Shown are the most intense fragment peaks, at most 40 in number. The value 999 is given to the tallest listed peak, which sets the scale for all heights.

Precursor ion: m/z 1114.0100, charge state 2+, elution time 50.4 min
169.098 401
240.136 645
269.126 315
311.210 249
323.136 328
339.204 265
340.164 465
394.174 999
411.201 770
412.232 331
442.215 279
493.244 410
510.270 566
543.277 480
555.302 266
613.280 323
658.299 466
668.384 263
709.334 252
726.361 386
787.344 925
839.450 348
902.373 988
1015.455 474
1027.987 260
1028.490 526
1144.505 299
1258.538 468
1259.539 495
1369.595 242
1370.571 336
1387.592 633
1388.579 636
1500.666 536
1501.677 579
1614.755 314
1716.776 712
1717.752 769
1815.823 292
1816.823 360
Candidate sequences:
  NPAAVC[Carbamidomethyl]LLEN[Deamidated]ELDEDMHQK - 0.90
  NPAAVC[Carbamidomethyl]LLENELDEDMHQK via the M+1 peak - 0.05
Mods: carbamidomethylation on C6 and deamidation on N10
Share of listed intensity explained: 51%
Bond coverage: 11 of 18
Measured neutral mass: 2226.005 Da
Identified fragments, assuming the first:
169.098	internal PA
240.136	internal PAA
339.204	internal PAAV
412.232	y3
543.277	y4
613.280	b6
658.299	y5
709.334	b7-NH3
726.361	b7
787.344	y6
839.450	b8
902.373	y7
1015.455	y8
1144.505	y9
1259.539	y10
1370.571	y11-H2O
1388.579	y11
1501.677	y12
1614.755	y13
1815.823	b16
1816.823	b16 M+1

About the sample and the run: The sample is from Homo sapiens. Peptide fragmentation: HCD.